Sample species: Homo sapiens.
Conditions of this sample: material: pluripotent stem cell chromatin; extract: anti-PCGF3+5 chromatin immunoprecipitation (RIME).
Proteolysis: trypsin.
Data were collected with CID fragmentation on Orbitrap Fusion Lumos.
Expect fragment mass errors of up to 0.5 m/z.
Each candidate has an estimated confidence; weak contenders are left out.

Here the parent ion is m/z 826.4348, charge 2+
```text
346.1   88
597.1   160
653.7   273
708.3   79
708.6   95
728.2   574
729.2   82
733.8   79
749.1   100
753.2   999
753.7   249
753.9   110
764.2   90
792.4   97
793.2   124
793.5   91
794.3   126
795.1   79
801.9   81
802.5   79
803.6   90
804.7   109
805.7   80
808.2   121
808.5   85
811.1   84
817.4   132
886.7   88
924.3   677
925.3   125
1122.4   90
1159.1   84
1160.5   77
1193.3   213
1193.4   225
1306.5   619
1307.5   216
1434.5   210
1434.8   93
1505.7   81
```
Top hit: (+304.21)-QNFTEPTAIQAQ
Confidence: 99%
Mods: a TMTpro tag on the N-terminus
Explained intensity: 44%
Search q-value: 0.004
Protein match: Probable ATP-dependent RNA helicase DDX5 (DDX5, P17844)
Residues: 112-123
Protein's organism: Homo sapiens
Cleavage: one end was not made by the enzyme
Order not fixed by the main ion series: Q1-E5, P6-T7
Peak labels: 924.3 = b5+, 1306.5 = b9+, 728.2 = y7+, 1193.4 = b8+, 1307.5 = b9+ iso1, 1434.5 = b10+, 817.4 = p-H2O++, 925.3 = b5+ iso1, 1122.4 = b7+, 346.1 = y3+, 729.2 = y7+ iso1, 1505.7 = b11+